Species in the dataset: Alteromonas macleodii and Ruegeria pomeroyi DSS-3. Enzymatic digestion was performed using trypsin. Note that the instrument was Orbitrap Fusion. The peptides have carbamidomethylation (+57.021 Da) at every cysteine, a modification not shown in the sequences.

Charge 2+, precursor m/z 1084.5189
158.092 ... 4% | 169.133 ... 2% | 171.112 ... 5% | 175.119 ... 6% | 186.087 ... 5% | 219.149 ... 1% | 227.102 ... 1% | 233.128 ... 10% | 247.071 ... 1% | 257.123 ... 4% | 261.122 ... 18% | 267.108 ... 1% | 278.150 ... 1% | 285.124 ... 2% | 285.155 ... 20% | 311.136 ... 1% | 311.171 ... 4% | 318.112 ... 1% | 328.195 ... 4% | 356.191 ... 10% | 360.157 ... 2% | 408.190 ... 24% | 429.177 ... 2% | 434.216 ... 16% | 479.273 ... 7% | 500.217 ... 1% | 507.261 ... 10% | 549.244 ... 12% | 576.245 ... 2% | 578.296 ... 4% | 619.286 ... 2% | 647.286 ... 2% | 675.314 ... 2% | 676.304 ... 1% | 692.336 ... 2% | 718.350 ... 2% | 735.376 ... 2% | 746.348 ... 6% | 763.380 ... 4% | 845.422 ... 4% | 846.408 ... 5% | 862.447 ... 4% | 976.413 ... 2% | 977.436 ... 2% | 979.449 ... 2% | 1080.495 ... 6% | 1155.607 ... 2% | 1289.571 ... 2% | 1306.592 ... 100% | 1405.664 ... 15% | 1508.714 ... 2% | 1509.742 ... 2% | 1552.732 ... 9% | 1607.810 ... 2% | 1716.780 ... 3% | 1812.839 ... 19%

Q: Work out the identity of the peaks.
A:
y1-NH3 158.092
b2 171.112
y1 175.119
internal-AN 186.087
internal-PE 227.102
internal-PY-CO 233.128
internal-ANA 257.123
internal-PY 261.122
b3 285.155
internal-YF 311.136
a4 328.195
b4 356.191
internal-PYF 408.190
y3 434.216
internal-PYFV 507.261
y4 549.244
a7 735.376
b7-NH3 746.348
b7 763.380
b8-NH3 845.422
b8 862.447
y8 979.449
y9 1080.495
y11-NH3 1289.571
y11 1306.592
y12 1405.664
y13 1552.732
y15 1812.839

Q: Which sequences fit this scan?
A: {"VANAPYFVPETTTLDDQMR": "almost certain, 99%"}

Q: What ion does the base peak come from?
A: It is y11 at m/z 1306.592: the last 11 residues (PETTTLDDQMR), charge 1+.

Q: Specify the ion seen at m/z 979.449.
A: m/z 979.449 is due to y8, that is, the last 8 residues (TTLDDQMR), charge 1+.